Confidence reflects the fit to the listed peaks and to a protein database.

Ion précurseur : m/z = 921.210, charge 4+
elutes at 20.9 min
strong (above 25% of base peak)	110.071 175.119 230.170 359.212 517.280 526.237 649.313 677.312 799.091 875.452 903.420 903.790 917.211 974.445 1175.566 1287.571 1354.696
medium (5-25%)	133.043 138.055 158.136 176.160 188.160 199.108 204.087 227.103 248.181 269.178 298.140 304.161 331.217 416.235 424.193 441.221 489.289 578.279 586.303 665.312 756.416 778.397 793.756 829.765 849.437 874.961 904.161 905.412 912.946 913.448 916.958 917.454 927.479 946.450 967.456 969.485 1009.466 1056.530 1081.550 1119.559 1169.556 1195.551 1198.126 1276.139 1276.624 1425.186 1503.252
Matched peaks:
175.119,y1
304.161,y2
441.221,y3
578.279,y4
665.312,y5
778.397,y6
849.437,y7
1009.466,y8
1195.551,y9
874.961,y12²⁺
1198.126,y15²⁺
799.091,y15³⁺
1354.696,y18²⁺
1503.252,y21²⁺
359.212,b1
416.235,b2
517.280,b3
677.312,b4
974.445,b7
1287.571,b10
967.456,b13²⁺
829.765,b16³⁺
424.193,y3-NH3
331.217,a1
489.289,a3
946.450,a7
916.958,precursor-NH3⁴⁺
199.108,int(PT)
227.103,int(PE)
298.140,int(PEA)
110.071,imm(H)
133.043,imm(C(cam))
230.170,intact tag
917.211,precursor-NH3⁴⁺ 13C
917.454,precursor-NH3⁴⁺ 13C2
Candidate sequences:
#1 [TMT6plex]-EGTC[Carbamidomethyl]PEAPTDEC[Carbamidomethyl]K[TMT6plex]PVK[TMT6plex]WC[Carbamidomethyl]ALSHHER | almost certain, 99%
Modifications: a TMT 6/10/11-plex tag on the N-terminus, carbamidomethylation on C4, carbamidomethylation on C12, a TMT 6/10/11-plex tag on K13, a TMT 6/10/11-plex tag on K16 and carbamidomethylation on C18 | Chemical formula: C149[13C]12H252N41[15N]3O48S3 | Share of listed intensity explained: 61% | Bond coverage: 16 of 24 | Precursor neutral mass: 3680.811 Da | Residues whose order the peaks leave open: P5-A7, P8-D10, E11-K13, P14-K16

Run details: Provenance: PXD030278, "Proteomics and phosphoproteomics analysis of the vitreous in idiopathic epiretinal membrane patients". The material is from Homo sapiens. The study characterizes the vitreous proteome and phosphoproteome of patients with idiopathic epiretinal membrane, compared with patients with idiopathic macular hole as controls, to find fibrosis-related biomarkers and therapeutic targets. Samples were TMT-labelled and pooled, with parallel reaction monitoring used for verification. Conditions of this sample: material: vitreous humor. Digest: trypsin. Instrument used: Orbitrap Exploris 480. Fragmentation used: HCD.